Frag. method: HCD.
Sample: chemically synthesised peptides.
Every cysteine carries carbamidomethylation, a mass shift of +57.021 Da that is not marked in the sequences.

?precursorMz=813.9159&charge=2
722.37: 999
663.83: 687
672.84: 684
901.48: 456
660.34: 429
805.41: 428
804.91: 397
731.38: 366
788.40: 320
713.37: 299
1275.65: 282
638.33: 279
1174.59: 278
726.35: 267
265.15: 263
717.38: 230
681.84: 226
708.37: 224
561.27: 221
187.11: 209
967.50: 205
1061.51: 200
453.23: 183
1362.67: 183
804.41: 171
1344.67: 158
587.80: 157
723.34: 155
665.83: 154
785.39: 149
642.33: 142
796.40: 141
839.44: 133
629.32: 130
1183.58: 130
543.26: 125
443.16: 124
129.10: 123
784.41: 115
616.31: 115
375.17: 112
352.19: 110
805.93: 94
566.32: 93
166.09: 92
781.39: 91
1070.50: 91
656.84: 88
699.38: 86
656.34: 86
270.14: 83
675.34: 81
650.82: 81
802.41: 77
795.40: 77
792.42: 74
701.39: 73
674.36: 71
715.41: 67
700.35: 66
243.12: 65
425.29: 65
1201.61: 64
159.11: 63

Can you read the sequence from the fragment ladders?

Precursor at m/z 813.9159 and 2+, hence neutral mass 1625.817 Da.

Take water plus a proton (19.018) as the start and read the y series from the C-terminus:
y1 166.09: +147.07 = F
y2 265.15: +99.06 = V
y3 352.19: +87.04 = S
y4 453.23: +101.04 = T
y5 566.32: +113.09 = L/I
y6 726.35: +160.03 = C(+57.02)
y7 839.44: +113.09 = L/I
y8 967.50: +128.06 = Q
Spacing between the final y ion and MH+: 659.32 = a stretch that the mass alone does not identify

The b series goes from the N-terminus, and its starting value is a proton (1.007):
b? 561.27: +560.26 = a stretch that the mass alone does not identify
b? 660.34: +99.07 = V
b? 788.40: +128.06 = Q
b? 901.48: +113.08 = L/I
b? 1061.51: +160.03 = C(+57.02)
b? 1174.59: +113.08 = L/I
b? 1275.65: +101.06 = T
b? 1362.67: +87.02 = S
End of the b ladder to MH+ - H2O: 246.14 = possibly F + V

Combined: [560.26]VQLCLTSVF. These steps give only the mass of each gap. L = Leu or Ile.

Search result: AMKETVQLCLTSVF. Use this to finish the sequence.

Gap 560.26 -> AMKET (560.263)
The peptide's calculated mass is 1625.816 Da.

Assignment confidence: 99%
Assigned peaks:
159.11 internal SV-CO
166.09 y1+
187.11 internal SV
265.15 y2+
352.19 y3+
375.17 internal CLT
453.23 y4+
543.26 b5-H2O+
561.27 b5+
566.32 y5+
587.80 b10++
629.32 b11-H2O++
638.33 b11++
642.33 b6-H2O+
660.34 b6+
672.84 b12-H2O++
681.84 b12++
722.37 b13-H2O++
726.35 y6+
731.38 b13++
788.40 b7+
804.91 p-H2O++
805.41 p-H2O++ 13C
839.44 y7+
901.48 b8+
967.50 y8+
1061.51 b9+
1174.59 b10+
1275.65 b11+
1344.67 b12-H2O+
1362.67 b12+